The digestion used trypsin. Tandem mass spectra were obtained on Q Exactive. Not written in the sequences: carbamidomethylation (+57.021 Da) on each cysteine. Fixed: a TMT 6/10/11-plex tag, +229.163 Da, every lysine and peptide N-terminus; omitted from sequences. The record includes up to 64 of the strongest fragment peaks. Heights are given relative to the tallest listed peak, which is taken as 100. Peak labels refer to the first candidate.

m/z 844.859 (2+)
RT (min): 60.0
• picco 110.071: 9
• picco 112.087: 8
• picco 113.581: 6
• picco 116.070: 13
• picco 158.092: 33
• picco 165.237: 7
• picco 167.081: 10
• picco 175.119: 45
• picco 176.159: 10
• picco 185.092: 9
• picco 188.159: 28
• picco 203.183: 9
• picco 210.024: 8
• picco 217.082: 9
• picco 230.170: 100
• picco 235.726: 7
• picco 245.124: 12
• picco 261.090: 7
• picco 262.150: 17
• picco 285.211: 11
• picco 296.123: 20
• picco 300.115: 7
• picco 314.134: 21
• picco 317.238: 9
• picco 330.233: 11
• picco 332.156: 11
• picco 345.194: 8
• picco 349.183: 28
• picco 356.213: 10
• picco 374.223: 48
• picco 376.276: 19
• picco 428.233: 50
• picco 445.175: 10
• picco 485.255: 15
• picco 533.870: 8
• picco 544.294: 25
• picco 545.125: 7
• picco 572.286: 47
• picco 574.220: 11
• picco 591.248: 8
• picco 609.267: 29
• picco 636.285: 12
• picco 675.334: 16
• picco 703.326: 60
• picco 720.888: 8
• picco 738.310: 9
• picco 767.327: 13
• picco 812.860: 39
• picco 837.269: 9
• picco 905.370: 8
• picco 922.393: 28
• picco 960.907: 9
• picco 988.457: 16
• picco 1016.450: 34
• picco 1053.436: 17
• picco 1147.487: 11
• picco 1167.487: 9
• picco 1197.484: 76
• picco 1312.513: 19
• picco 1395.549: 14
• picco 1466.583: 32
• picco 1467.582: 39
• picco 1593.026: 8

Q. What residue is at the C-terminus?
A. Arginine, written R.

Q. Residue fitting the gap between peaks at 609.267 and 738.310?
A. The observed gap, 129.043, agrees with the residue mass of glutamate (E), 129.043.

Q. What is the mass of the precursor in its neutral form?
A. The expression (m/z − 1.00728) × 2 evaluates to 1687.703 Da.

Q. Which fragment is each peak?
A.
imm(R-NH3) 112.09
y1-NH3 158.09
y1 175.12
cleaved tag 230.17
y2-NH3 245.12
y2 262.15
int. PSE-H2O 296.12
int. PSE 314.13
y3-NH3 332.16
y3 349.18
b2-CH4SO 428.23
int. MPSE 445.18
b3-CH4SO 485.26
b4-CH4SO 572.29
int. PSEME 574.22
y5 609.27
b4 636.29
b5-CH4SO 703.33
y6 738.31
b5 767.33
precursor-CH4SO++ 812.86
y8-NH3 905.37
y8 922.39
b8-CH4SO 1016.45
y9 1053.44
y11 1197.48
y12 1312.51

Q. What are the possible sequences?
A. M[Oxidation]DGSMPSEMESSR
Probability correct: 99%
Could also be: n/a

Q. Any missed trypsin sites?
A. Count: 0.

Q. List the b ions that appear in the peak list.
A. b4 and b5.

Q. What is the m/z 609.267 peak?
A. The ion observed at m/z 609.267 is y5. It represents the last 5 residues (MESSR), charge 1+.

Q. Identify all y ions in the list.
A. y1, y2, y3, y5, y6, y8, y9, y11 and y12.